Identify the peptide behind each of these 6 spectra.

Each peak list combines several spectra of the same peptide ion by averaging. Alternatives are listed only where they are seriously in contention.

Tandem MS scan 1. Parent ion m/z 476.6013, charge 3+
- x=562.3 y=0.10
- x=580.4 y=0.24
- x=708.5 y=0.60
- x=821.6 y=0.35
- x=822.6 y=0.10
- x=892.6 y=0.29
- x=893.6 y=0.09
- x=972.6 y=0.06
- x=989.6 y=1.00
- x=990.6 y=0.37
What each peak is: y5 (708.5); y6 +L (821.6); y7 +A (892.6); y8 +P (989.6); y4-NH3 (562.3); y8-NH3 (972.6); y6 isotope (822.6); y7 isotope (893.6); y8 isotope (990.6)
Interpretation: LPDIPALEEFRK - probable, 90%
Molecular formula: C66H106N16O19
Monoisotopic mass: 1426.7820 Da
Intensity explained: 93%
Order not fixed by the main ion series: L1-I4, E8-K12

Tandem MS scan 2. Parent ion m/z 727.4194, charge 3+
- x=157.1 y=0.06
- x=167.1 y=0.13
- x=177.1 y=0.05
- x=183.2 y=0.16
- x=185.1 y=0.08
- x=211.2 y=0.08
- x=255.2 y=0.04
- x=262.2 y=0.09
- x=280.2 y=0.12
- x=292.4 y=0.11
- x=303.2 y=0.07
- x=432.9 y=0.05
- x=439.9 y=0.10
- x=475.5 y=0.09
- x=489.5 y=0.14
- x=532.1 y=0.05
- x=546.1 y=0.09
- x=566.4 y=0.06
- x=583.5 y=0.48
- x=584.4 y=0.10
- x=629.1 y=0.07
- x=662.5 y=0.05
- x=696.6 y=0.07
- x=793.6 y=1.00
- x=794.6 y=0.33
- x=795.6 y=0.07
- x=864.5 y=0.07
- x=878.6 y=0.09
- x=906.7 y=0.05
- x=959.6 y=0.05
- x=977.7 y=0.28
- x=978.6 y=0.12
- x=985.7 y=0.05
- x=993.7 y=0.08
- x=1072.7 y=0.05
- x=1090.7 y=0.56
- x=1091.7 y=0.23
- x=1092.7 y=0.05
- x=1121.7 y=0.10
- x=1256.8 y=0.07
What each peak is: y5 (583.5); y5++ (292.4); y6 +L (696.6); y7 +P (793.6); y8 +L (906.7); y9 +S (993.7); y18++ (985.7); b2 +LP (211.2); b6 (662.5); b8 +SE (878.6); b8++ (439.9); b9 +V (977.7); b9++ (489.5); y1-H2O (157.1); y2-NH3 (255.2); y5-NH3 (566.4); b9-H2O (959.6); b12-H2O (1256.8); b12-H2O++ (629.1); a2 (183.2); y10++ or b10++ (546.1); b10 or y10 (1090.7); y5 isotope (584.4); y7 isotope (794.6); b9 isotope (978.6)
Interpretation: LPNTVHSEVLPSLPLPTLPR - secure, 99%
Molecular formula: C100H166N26O28
Monoisotopic mass: 2179.2365 Da
Intensity explained: 76%
Order not fixed by the main ion series: L1-P2, N3-H6, S7-E8, L10-P11, P16-R20

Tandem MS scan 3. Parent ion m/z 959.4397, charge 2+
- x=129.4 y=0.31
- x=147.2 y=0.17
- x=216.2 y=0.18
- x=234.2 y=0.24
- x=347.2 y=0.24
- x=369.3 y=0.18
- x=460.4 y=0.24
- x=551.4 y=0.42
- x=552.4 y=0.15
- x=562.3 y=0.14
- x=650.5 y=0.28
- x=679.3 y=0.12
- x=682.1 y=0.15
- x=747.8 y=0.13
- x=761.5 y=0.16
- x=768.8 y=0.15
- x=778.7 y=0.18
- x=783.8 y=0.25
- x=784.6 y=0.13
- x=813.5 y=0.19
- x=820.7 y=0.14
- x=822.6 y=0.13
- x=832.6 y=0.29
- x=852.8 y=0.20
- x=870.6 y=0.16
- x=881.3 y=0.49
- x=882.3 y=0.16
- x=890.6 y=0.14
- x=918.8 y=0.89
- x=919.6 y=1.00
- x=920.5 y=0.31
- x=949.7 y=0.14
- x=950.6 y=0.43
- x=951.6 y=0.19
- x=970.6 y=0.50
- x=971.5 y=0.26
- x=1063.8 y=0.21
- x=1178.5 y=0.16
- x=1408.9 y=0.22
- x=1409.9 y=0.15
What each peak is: y1 +K (147.2); y2 +S (234.2); y3 +L (347.2); y5 +GF (551.4); y6 +V (650.5); y7 +Y (813.5); y9 +IH (1063.8); y12 +TED (1408.9); y13++ +M[Oxidation] (778.7); b2 +NT (216.2); y5 isotope (552.4); y12 isotope (1409.9)
Interpretation: NTM[Oxidation]M[Oxidation]TEDIHYVGFLSK - secure, 99%
Molecular formula: C83H128N20O28S2
Monoisotopic mass: 1916.8648 Da
Intensity explained: 26%
Order not fixed by the main ion series: N1-T2, T5-D7, I8-H9, G12-F13

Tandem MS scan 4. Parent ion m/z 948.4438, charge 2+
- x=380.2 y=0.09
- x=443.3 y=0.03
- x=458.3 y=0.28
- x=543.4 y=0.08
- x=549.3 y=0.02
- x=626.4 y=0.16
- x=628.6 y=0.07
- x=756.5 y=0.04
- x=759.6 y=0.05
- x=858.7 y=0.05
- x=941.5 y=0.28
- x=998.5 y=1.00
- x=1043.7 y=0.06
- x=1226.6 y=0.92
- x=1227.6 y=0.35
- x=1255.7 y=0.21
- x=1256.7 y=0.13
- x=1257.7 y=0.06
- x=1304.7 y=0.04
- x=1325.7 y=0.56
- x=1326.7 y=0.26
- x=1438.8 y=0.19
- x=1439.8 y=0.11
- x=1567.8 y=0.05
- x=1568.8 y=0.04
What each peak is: y5 (626.4); y8 +GEE (941.5); y9 +G (998.5); y11 +DL (1226.6); y12 +V (1325.7); y13 +L (1438.8); y14 +E (1567.8); b4 (458.3); a5 (543.4); y11 isotope (1227.6); y12 isotope (1326.7); y13 isotope (1439.8); y14 isotope (1568.8)
Interpretation: LTNELVDLGGEEFSC[Carbamidomethyl]GR - probable, 90%
Molecular formula: C79H126N22O30S
Monoisotopic mass: 1894.8731 Da
Intensity explained: 83%
Order not fixed by the main ion series: L1-N3, D7-L8, G10-E12, F13-R17

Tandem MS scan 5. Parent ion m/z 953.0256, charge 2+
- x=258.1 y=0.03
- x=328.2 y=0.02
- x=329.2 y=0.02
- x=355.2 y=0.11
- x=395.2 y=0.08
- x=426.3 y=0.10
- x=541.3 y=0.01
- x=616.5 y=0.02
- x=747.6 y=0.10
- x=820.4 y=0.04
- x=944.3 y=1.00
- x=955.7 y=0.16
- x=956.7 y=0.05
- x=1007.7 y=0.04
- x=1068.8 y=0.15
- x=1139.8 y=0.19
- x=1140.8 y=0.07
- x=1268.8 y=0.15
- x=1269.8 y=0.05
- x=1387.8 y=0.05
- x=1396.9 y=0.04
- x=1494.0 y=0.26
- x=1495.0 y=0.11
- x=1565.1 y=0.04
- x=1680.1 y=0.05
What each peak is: y8 (955.7); y9 +I (1068.8); y10 +A (1139.8); y11 +E (1268.8); y12 +Q (1396.9); y13 +P (1494.0); y13++ (747.6); y14 +A (1565.1); y15 +D (1680.1); b4-NH3 (395.2); b8-NH3 (820.4); b13-H2O (1387.8); prec-H2O++ (944.3); y8 isotope (956.7); y10 isotope (1140.8); y11 isotope (1269.8); y13 isotope (1495.0)
Interpretation: QPDAPQEAIQVLDIVLR - secure, 99%
Molecular formula: C84H141N23O27
Monoisotopic mass: 1904.0367 Da
Intensity explained: 88%
Order not fixed by the main ion series: Q1-P2, Q10-R17

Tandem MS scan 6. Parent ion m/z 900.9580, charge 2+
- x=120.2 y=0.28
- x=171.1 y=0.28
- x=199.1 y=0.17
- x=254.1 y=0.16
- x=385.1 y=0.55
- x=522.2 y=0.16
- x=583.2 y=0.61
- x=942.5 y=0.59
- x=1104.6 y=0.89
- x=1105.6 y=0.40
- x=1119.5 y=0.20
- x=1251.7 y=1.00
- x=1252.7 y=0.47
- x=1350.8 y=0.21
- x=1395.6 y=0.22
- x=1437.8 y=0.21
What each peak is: y10 (1104.6); y11 +F (1251.7); y12 +V (1350.8); y13 +S (1437.8); a5 (522.2); y10 isotope (1105.6); y11 isotope (1252.7)
Interpretation: M[Oxidation]SESVFYPATDVVVLK - probable, 90%
Molecular formula: C82H129N17O26S
Monoisotopic mass: 1799.9015 Da
Intensity explained: 52%
Order not fixed by the main ion series: M1-E3, Y7-K16

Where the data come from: Organism: Zea mays. The fragments were produced by HCD. Low-resolution MS/MS; allow 0.5 m/z on fragment masses.